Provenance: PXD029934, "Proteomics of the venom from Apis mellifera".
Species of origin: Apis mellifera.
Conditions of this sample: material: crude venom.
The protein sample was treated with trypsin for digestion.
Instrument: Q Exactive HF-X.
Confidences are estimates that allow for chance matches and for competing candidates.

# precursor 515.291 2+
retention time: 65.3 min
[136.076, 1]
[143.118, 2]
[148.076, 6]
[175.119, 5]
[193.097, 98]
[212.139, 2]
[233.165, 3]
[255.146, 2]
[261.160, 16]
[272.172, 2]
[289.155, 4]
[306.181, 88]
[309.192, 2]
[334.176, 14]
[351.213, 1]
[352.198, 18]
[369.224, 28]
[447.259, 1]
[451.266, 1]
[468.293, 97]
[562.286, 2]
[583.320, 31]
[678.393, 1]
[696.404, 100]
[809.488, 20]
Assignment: (+57.02)-YIIDVPPR - 0.85; or another sequence or form - 0.15
Modifications: carbamidomethylation on the N-terminus; Share of listed intensity explained: 94%; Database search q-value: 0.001; Neutral mass: 1028.567 Da; Order taken from the database: none
Peak assignments: 136.076 (imm. Y), 175.119 (y1), 193.097 (a1), 255.146 (y2-17), 272.172 (y2), 306.181 (a2), 334.176 (b2), 351.213 (y3-18), 352.198 (y3-17), 369.224 (y3), 447.259 (b3), 451.266 (y4-17), 468.293 (y4), 562.286 (b4), 583.320 (y5), 678.393 (y6-18), 696.404 (y6), 809.488 (y7)